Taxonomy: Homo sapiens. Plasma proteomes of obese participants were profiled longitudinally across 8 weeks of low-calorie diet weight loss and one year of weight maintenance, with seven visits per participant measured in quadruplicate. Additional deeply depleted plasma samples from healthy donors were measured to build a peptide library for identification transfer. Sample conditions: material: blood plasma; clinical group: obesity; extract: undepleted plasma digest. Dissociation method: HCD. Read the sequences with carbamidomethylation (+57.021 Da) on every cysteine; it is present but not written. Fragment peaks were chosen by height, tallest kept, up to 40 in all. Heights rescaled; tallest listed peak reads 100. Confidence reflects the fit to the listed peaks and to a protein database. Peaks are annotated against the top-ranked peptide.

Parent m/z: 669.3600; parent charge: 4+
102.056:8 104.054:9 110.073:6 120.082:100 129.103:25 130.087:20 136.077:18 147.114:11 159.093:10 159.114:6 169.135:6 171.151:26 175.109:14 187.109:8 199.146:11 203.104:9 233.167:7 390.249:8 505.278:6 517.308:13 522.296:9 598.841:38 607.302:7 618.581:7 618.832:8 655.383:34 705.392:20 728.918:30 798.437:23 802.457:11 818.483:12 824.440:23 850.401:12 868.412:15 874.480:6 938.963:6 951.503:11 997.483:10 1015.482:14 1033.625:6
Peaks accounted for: 390.249 y3 +KSR, 505.278 y4 +D, 705.392 y6 +TV, 818.483 y7 +L, 517.308 y9^2 +SK, 598.841 y10^2 +Y, 655.383 y11^2 +L, 728.918 y12^2 +F, 802.457 y13^2 +F, 874.480 y15^2 +GS, 824.440 y22^3, 618.581 y22^4, 203.104 b2 +TT, 175.109 a2, 522.296 internal-PPVLD, 120.082 immonium F, 136.077 immonium Y, 618.832 y22^4+i
Sequences that fit: {"TTPPVLDSDGSFFLYSKLTVDKSR with an M+1 precursor": "good"}
Elemental formula: C121H189N29O39
Matched intensity: 59%
Cleavages seen: 11 of 23
Order not fixed by the main ion series: P3-D9, G10-S11, S16-K17, T19-V20, K22-R24